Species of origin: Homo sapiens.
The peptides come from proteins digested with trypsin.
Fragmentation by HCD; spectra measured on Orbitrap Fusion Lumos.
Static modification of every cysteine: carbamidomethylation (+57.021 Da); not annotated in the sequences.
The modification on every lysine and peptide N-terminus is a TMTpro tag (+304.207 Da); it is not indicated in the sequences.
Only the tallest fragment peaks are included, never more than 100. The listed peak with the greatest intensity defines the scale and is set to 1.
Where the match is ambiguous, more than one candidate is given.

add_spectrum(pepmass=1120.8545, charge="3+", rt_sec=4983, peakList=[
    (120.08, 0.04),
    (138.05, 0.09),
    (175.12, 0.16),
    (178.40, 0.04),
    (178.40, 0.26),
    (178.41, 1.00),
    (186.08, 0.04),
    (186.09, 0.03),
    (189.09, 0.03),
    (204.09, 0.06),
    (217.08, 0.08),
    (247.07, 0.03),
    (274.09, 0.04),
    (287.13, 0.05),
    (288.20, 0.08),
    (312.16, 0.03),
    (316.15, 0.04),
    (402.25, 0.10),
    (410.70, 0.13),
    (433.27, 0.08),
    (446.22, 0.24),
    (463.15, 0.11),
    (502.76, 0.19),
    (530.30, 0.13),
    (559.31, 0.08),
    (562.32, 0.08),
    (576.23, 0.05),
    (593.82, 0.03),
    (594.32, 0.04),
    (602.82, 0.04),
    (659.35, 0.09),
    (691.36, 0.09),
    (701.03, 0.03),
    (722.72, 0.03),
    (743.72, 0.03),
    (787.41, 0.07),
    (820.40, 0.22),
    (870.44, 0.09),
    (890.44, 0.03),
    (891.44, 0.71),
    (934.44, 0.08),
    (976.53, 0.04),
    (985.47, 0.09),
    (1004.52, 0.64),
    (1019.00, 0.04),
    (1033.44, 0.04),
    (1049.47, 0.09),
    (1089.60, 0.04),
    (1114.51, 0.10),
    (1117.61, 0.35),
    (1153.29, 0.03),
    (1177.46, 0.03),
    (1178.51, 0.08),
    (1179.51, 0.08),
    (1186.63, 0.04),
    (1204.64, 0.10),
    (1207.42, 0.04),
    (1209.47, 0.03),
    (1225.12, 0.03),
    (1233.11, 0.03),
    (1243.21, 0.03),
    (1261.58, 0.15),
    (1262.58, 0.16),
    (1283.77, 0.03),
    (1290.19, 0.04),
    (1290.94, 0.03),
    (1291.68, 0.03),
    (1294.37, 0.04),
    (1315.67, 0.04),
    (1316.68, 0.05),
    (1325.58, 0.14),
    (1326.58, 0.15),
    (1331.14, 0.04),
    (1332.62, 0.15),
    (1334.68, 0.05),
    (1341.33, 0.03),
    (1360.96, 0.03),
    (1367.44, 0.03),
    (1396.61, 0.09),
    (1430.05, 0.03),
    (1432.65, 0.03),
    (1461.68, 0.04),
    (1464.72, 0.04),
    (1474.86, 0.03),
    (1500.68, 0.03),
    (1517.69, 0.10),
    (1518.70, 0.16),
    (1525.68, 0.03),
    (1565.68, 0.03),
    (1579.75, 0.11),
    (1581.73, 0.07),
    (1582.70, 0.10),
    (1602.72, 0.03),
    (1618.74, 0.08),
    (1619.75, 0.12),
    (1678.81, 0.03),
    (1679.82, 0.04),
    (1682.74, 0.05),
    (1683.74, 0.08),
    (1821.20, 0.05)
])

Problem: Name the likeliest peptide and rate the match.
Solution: QEEEALLSEMDVTGQAFEDM(+15.99)QEQNIR, 99%

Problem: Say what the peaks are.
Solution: {"120.08": "Imm-F", "175.12": "y1", "186.09": "GQ internal", "189.09": "SE-CO internal", "217.08": "SE internal", "247.07": "MD internal", "287.13": "TGQ internal", "288.20": "y2", "316.15": "DVT internal", "402.25": "y3", "433.27": "b1", "463.15": "SEMD internal", "530.30": "y4", "562.32": "b2", "659.35": "y5", "691.36": "b3", "787.41": "y6", "820.40": "b4", "870.44": "y7-CH4SO", "891.44": "b5", "934.44": "y7", "976.53": "a6", "985.47": "y8-CH4SO", "1004.52": "b6", "1049.47": "y8", "1114.51": "y9-CH4SO", "1117.61": "b7", "1178.51": "y9", "1179.51": "y9 isotope", "1186.63": "b8-H2O", "1204.64": "b8", "1261.58": "y10-CH4SO", "1262.58": "y10-CH4SO isotope", "1315.67": "b9-H2O", "1316.68": "b9-H2O isotope", "1325.58": "y10", "1326.58": "y10 isotope", "1332.62": "y11-CH4SO", "1396.61": "y11", "1464.72": "b10", "1517.69": "y13-CH4SO", "1518.70": "y13-CH4SO isotope", "1579.75": "b11", "1618.74": "y14-CH4SO", "1619.75": "y14-CH4SO isotope", "1678.81": "b12", "1679.82": "b12 isotope", "1682.74": "y14", "1683.74": "y14 isotope"}

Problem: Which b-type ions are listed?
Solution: b1, b2, b3, b4, b5, b6, b7, b8, b10, b11 and b12.

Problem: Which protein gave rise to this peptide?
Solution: E3 ubiquitin-protein ligase BRE1A (RNF20, Q5VTR2), residues 723 to 748.

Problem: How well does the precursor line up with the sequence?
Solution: Error in ppm: -1.2 (calculated m/z 1120.8559).

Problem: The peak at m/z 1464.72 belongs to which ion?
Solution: The peak at m/z 1464.72 is assigned to b10, which represents the first 10 residues (QEEEALLSEM), charge 1+.